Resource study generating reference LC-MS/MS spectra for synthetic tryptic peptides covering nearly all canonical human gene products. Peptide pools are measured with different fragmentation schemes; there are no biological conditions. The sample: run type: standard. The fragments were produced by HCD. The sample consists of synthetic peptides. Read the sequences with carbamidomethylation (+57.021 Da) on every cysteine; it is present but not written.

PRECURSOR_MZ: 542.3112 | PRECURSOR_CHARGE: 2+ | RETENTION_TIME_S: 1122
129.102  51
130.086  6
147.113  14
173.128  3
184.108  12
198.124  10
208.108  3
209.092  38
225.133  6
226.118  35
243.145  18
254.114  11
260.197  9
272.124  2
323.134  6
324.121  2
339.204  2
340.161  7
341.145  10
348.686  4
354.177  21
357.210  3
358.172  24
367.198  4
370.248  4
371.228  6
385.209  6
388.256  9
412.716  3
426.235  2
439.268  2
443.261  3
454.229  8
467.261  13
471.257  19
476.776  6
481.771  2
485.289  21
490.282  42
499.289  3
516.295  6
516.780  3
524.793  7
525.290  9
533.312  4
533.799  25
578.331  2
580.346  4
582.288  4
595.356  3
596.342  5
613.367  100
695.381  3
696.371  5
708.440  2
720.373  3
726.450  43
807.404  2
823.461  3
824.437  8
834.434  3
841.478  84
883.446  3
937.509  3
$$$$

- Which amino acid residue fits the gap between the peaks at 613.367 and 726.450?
  With a residue mass of 113.084, leucine or isoleucine (L/I) matches the gap of 113.083.

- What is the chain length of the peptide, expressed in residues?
  Length: 9 residues.

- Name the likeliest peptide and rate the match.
    NKDLPQQLK, probability 99%

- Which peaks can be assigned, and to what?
  129.102 y1-H2O | 130.086 y1-NH3 | 147.113 y1 | 225.133 b2-H2O | 226.118 b2-NH3 | 243.145 b2 | 260.197 y2 | 339.204 internal LPQ | 340.161 b3-H2O | 341.145 b3-NH3 | 348.686 b6^2 | 354.177 internal PQQ | 357.210 internal KDL | 358.172 b3 | 370.248 y3-H2O | 371.228 y3-NH3 | 388.256 y3 | 412.716 b7^2 | 443.261 a4 | 454.229 b4-NH3 | 467.261 internal LPQQ | 471.257 b4 | 476.776 y8-NH3^2 | 485.289 y8^2 | 499.289 y4-NH3 | 533.799 precursor-NH3^2 | 596.342 y5-NH3 | 613.367 y5 | 696.371 b6 | 726.450 y6 | 807.404 b7-NH3 | 823.461 y7-H2O | 841.478 y7 | 937.509 b8